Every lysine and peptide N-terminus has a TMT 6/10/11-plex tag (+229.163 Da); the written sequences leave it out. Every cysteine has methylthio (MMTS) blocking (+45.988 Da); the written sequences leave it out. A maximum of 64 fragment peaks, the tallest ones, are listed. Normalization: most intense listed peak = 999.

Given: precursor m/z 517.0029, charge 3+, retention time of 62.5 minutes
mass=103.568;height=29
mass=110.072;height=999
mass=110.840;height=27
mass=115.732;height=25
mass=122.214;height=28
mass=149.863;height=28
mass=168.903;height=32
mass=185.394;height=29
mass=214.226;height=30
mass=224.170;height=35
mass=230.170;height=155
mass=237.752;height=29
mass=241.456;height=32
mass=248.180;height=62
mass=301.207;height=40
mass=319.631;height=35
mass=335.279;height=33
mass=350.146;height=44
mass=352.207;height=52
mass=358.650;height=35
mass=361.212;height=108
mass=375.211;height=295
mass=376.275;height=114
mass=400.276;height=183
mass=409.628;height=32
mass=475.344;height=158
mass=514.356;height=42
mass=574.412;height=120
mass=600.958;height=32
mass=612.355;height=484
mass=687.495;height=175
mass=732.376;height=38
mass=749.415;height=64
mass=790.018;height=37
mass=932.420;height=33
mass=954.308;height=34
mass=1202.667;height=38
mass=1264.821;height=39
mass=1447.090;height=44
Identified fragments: 110.072 = H immonium, 612.355 = b4, 375.211 = b5++, 400.276 = b2, 687.495 = y4, 475.344 = y2, 230.170 = whole tag, 574.412 = y3, 376.275 = y1, 749.415 = b5, 350.146 = int PDH, 301.207 = b1
Top candidate: AVPDHILVVK, probability 0.99
Modified residues: only the fixed ones
Formula: C67[13C]8H127N15[15N]2O17
Explained intensity: 74%
Backbone bonds with an ion: 8 of 9
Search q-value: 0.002
Protein: Propionate--CoA ligase (ACSS1, G1T4S6)
Protein positions: 566-575
Taxon: Oryctolagus cuniculus
Neutral mass: 1547.987 Da
Peptide ends: one end was not made by the enzyme
Residues whose order the peaks leave open: P3-D4

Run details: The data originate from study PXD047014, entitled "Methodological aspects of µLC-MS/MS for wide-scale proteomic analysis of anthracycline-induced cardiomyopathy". organism=Oryctolagus cuniculus. The sample: strain: New Zealand White; material: left ventricular myocardium; tmt channels: daunorubicin-treated and saline control, 3 animals each. Proteins were digested with trypsin. Run on Q Exactive, fragmented with HCD.